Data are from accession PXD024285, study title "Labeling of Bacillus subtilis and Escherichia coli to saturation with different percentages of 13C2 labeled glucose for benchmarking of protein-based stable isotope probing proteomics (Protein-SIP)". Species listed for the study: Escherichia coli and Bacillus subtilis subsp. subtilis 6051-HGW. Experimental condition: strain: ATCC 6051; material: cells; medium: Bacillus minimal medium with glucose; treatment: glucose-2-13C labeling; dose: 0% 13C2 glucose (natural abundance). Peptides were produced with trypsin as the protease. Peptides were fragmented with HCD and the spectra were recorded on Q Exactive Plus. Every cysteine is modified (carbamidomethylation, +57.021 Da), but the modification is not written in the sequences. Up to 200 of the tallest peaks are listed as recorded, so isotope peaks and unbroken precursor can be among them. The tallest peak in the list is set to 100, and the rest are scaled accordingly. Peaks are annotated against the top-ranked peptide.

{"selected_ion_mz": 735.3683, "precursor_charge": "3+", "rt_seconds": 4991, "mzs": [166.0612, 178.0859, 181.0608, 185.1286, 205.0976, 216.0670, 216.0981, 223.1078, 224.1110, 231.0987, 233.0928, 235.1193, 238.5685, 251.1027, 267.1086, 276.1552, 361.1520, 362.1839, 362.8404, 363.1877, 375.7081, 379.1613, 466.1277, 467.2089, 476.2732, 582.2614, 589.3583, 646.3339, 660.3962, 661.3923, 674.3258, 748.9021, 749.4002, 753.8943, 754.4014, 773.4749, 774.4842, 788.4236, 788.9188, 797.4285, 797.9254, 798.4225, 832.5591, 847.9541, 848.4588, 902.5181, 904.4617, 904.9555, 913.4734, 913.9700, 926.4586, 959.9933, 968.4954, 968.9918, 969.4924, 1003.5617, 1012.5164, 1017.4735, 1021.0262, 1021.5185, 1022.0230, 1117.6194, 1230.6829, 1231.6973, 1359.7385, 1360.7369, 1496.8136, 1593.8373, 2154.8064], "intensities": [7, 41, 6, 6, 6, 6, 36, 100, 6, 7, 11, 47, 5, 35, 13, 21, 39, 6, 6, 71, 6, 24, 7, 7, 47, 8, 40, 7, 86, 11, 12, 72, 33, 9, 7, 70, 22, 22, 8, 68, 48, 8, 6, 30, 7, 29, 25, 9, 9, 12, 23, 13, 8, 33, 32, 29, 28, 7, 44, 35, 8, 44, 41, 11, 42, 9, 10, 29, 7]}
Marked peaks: 276.1552 [y2], 363.1877 [y3], 476.2732 [y4], 589.3583 [y5], 660.3962 [y6], 773.4749 [y7], 902.5181 [y8], 1003.5617 [y9], 1117.6194 [y10], 1230.6829 [y11], 1359.7385 [y12], 1496.8136 [y13], 748.9021 [y13^2], 1593.8373 [y14], 797.4285 [y14^2], 847.9541 [y15^2], 913.4734 [y16^2], 1021.0262 [y18^2], 251.1027 [b2], 379.1613 [b3], 788.4236 [y14-H2O^2], 904.4617 [y16-H2O^2], 968.4954 [y17-H2O^2], 968.9918 [y17-NH3^2], 1012.5164 [y18-NH3^2], 233.0928 [b2-H2O], 361.1520 [b3-H2O], 223.1078 [a2], 185.1286 [IA internal], 216.0981 [SQ internal], 231.0987 [TE internal], 235.1193 [PH internal], 267.1086 [HE internal], 467.2089 [MTPH internal], 224.1110 [a2+i], 749.4002 [y13^2+i], 774.4842 [y7+i], 788.9188 [y14-H2O^2+i], 797.9254 [y14^2+i], 798.4225 [y14^2+2i], 848.4588 [y15^2+i], 904.9555 [y16-H2O^2+i], 913.9700 [y16^2+i], 969.4924 [y17-NH3^2+i], 1360.7369 [y12+i]
Best candidate: YSQMTPHELNTEIALLSEK - confident, 99%
Modified residues: none
Error: -0.0 ppm
Explained intensity: 85%
Cleavages seen: 17 of 18
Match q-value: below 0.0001
Source protein: Uncharacterized protein YfhH (yfhH, O31576)
Species: Bacillus subtilis
Observed mass: 2203.083 Da